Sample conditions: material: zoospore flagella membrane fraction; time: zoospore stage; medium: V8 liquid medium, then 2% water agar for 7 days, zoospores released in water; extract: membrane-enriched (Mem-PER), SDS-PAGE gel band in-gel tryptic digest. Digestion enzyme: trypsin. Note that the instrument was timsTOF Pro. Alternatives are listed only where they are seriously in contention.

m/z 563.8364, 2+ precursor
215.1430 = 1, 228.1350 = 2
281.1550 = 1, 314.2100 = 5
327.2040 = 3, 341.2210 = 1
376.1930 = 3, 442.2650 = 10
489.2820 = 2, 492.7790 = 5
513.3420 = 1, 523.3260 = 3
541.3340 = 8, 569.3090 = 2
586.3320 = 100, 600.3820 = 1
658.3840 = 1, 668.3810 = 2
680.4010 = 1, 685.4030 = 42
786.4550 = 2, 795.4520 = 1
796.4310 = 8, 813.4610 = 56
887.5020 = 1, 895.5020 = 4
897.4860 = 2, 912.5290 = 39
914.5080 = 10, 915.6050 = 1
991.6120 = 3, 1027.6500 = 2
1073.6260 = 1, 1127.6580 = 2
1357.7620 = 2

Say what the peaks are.
376.19	y3 +SNR
489.28	y4 +I
586.33	y5 +P
685.40	y6 +V
813.46	y7 +Q
912.53	y8 +V
215.14	b2 +TL
314.21	b3 +V
442.27	b4 +Q
541.33	b5 +V
569.31	y5-NH3
668.38	y6-NH3
795.45	y7-H2O
796.43	y7-NH3
895.50	y8-NH3
523.33	b5-H2O
513.34	a5
228.14	internal VQ
327.20	internal VQV
341.22	internal LVQ

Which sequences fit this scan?
TLVQVPISNR - confident, 99%

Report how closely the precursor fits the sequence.
The error is +6.8 ppm relative to the theoretical m/z of 563.8326.